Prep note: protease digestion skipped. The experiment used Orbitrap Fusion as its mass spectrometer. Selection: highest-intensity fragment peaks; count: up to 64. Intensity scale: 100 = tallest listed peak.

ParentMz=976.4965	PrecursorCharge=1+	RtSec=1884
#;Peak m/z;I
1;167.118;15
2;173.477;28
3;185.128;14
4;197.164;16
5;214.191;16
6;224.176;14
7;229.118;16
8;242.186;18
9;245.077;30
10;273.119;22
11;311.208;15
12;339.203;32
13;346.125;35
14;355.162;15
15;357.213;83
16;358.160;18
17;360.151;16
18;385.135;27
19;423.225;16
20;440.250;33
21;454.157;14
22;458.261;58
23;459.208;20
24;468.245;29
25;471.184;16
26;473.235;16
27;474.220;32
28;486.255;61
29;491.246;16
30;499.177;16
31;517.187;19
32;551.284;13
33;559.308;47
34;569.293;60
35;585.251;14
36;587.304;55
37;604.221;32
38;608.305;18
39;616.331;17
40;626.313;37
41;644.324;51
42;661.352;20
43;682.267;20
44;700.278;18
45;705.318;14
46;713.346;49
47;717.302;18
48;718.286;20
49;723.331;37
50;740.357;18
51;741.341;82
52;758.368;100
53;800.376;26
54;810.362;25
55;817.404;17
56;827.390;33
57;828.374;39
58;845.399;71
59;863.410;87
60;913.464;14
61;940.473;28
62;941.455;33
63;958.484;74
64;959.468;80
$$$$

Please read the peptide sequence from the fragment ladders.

For precursor m/z 976.4965 and charge 1+: neutral mass 975.489 Da.

The b-ion series, read from the N-terminus, with a start of 1.007 (one proton):
b2 242.186: +241.179 = a gap that may be K + L/I (this step gives no order)
b3 357.213: +115.027 = D
b4 486.255: +129.042 = E
b5 587.304: +101.049 = T
b6 644.324: +57.020 = G
b7 758.368: +114.044 = N
b8 845.399: +87.031 = S
Gap from the last b ion to MH+ - H2O: 113.09 = L/I

What the steps support is {241.179}DETGNSL; they leave the rest open. Read L as L or I.

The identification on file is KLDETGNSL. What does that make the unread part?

Gap 241.179 -> KL (241.179)
Calculated mass 975.487 Da; observed 975.489 Da.

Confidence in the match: almost certain
Marked peaks: a2 at 214.19, internal-LD at 229.12, b2 at 242.19, internal-DE at 245.08, internal-TGN at 273.12, internal-DET at 346.13, b3 at 357.21, internal-LDE at 358.16, internal-TGNS at 360.15, a4 at 458.26, internal-LDET at 459.21, b4-H2O at 468.25, y5-H2O at 473.24, y5-NH3 at 474.22, b4 at 486.26, y5 at 491.25, a5 at 559.31, b5-H2O at 569.29, b5 at 587.30, a6 at 616.33, b6-H2O at 626.31, b6 at 644.32, y7-H2O at 717.30, y7-NH3 at 718.29, b7-H2O at 740.36, b7-NH3 at 741.34, b7 at 758.37, a8 at 817.40, b8-H2O at 827.39, b8-NH3 at 828.37, b8 at 845.40, parent-H2O at 958.48, parent-NH3 at 959.47